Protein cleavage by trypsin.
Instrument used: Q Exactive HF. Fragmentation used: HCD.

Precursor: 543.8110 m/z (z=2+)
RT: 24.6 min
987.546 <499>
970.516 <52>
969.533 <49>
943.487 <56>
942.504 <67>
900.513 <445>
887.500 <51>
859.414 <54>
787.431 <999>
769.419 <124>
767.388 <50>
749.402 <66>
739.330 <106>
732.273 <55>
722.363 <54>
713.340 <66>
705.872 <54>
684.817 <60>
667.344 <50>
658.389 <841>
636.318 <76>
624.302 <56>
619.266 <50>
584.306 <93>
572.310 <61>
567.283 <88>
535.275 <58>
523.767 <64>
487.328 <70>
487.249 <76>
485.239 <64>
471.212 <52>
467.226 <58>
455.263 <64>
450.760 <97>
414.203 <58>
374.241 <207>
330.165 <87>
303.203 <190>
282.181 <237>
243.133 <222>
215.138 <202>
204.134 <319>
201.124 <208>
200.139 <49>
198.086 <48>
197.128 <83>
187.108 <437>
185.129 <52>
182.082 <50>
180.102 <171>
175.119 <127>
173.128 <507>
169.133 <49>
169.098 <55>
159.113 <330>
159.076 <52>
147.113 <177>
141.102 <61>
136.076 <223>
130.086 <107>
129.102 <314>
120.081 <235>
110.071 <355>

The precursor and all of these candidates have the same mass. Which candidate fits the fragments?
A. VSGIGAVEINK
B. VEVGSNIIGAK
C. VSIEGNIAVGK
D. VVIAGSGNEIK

C = VSIEGNIAVGK. The counts of b and y ions that match are 6 for A, 2 for B, 11 for C and 2 for D.

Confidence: 99%
Marked peaks:
- y8, 787.431
- y7, 658.389
- internal SI-CO, 173.128
- y10, 987.546
- y9, 900.513
- b2, 187.108
- a2, 159.113
- y2, 204.134
- y1-H2O, 129.102
- b3-H2O, 282.181
- internal IE, 243.133
- internal SI, 201.124
- y4, 374.241
- internal IE-CO, 215.138
- y3, 303.203
- y1, 147.113
- y8-H2O, 769.419
- y1-NH3, 130.086
- y9++, 450.760
- internal SIE, 330.165
- y5, 487.328
- b2-H2O, 169.098
- internal IA, 185.129
- y10-NH3, 970.516
- b8-NH3, 767.388
- y10-H2O, 969.533